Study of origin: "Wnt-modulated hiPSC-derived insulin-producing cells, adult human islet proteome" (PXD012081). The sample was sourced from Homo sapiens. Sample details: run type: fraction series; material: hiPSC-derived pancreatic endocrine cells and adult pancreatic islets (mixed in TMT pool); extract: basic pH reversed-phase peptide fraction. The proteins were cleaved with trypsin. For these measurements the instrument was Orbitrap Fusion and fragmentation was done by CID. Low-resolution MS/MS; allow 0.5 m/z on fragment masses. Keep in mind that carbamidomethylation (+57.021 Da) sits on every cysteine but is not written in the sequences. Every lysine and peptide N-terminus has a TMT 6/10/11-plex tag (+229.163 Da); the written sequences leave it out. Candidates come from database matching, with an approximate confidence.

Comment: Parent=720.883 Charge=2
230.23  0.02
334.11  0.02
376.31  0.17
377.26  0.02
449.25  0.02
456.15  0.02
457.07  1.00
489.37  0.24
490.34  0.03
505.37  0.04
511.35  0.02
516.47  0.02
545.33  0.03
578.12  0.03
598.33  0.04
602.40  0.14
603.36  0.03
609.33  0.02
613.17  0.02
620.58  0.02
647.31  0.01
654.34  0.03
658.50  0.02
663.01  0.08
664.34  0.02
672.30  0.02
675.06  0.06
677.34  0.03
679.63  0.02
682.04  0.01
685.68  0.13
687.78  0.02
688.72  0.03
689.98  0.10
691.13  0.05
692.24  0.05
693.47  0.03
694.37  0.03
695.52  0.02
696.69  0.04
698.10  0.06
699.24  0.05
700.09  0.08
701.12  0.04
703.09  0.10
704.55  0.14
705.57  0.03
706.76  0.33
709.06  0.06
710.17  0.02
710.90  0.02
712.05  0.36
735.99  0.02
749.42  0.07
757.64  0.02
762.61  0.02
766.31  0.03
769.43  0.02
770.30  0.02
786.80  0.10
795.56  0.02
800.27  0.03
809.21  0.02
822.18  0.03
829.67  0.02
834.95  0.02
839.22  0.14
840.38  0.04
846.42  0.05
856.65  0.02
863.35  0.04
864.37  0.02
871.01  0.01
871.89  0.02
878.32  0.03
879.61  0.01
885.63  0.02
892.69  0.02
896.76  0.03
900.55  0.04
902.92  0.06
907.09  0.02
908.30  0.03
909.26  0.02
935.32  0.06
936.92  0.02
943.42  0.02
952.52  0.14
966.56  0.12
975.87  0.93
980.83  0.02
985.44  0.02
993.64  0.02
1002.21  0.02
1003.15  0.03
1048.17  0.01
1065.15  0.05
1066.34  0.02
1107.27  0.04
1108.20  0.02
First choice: FWEM[+15.9949]PEK
Posterior probability: 0.90
Molecular formula: C62[13C]8H103N11[15N]2O17S; Bonds covered: 5 of 6; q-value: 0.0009; Neutral mass: 1439.751 Da; Order not shown by the fragments: W2-E3
Explained peaks: y(1) (376.31), y(2) (505.37), y(3) (602.40), y(4) (749.42), b(1) (377.26), b(4) (839.22), b(2)-H2O (545.33), prec-H2O++ (712.05), y(3) iso1 (603.36), b(4) iso1 (840.38)